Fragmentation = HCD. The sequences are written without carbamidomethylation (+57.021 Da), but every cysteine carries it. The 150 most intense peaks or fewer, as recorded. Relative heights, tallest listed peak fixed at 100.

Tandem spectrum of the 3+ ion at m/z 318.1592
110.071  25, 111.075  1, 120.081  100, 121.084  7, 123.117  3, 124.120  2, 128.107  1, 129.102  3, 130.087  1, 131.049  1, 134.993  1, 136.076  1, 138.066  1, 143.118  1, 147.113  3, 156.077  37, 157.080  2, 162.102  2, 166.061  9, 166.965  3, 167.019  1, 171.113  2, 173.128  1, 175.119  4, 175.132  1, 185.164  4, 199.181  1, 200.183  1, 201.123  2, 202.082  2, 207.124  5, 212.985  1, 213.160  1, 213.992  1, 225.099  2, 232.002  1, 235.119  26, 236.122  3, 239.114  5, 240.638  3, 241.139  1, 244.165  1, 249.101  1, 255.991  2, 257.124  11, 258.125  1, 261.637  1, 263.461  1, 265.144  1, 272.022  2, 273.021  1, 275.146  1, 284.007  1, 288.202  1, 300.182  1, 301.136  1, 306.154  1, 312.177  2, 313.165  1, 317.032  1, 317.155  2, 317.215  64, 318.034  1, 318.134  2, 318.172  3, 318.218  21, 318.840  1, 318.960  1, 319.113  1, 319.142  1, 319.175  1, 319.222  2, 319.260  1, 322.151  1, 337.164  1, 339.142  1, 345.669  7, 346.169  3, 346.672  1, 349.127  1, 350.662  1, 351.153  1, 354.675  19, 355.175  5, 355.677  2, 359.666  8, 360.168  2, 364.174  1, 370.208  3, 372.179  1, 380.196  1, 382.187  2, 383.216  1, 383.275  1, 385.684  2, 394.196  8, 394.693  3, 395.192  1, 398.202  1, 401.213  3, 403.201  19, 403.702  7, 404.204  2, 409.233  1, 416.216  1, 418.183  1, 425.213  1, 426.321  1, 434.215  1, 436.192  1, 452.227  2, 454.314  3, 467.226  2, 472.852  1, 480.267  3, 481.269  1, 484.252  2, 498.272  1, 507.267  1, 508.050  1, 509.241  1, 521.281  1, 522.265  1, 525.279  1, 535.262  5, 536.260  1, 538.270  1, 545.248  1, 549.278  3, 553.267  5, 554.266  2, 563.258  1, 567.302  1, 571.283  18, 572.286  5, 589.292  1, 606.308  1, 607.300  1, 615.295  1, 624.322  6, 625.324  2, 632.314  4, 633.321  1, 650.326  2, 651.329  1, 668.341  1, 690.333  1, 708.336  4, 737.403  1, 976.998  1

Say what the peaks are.
156.077 -> y1+ +H; 257.124 -> y2+ +T; 370.208 -> y3+ +L; 484.252 -> y4+ +N; 571.283 -> y5+ +S; 708.336 -> y6+ +H; 354.675 -> y6++; 403.201 -> y7++ +P; 382.187 -> b3+ +FPH; 138.066 -> y1-H2O+; 239.114 -> y2-H2O+; 467.226 -> y4-NH3+; 553.267 -> y5-H2O+; 690.333 -> y6-H2O+; 345.669 -> y6-H2O++; 394.196 -> y7-H2O++; 364.174 -> b3-H2O+; 202.082 -> int SN; 207.124 -> int PH-CO; 225.099 -> int HS; 235.119 -> int PH; 322.151 -> int PHS; 339.142 -> int HSN; 416.216 -> int SNLT; 436.192 -> int PHSN; 452.227 -> int HSNL; 549.278 -> int PHSNL; 650.326 -> int PHSNLT; 110.071 -> imm(H); 120.081 -> imm(F); 111.075 -> imm(H) M+1; 121.084 -> imm(F) M+1; 157.080 -> y1+ M+1; 236.122 -> int PH M+1; 258.125 -> y2+ M+1; 346.169 -> y6-H2O++ M+1; 346.672 -> y6-H2O++ M+2; 355.175 -> y6++ M+1; 355.677 -> y6++ M+2; 403.702 -> y7++ M+1; 404.204 -> y7++ M+2; 554.266 -> y5-H2O+ M+1; 572.286 -> y5+ M+1; 651.329 -> int PHSNLT M+1

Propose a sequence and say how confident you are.
FPHSNLTH (99%)

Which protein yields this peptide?
Tektin-3 (TEKT3, Q9BXF9), residues 37 to 44.

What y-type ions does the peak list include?
y1, y2, y3, y4, y5, y6 and y7.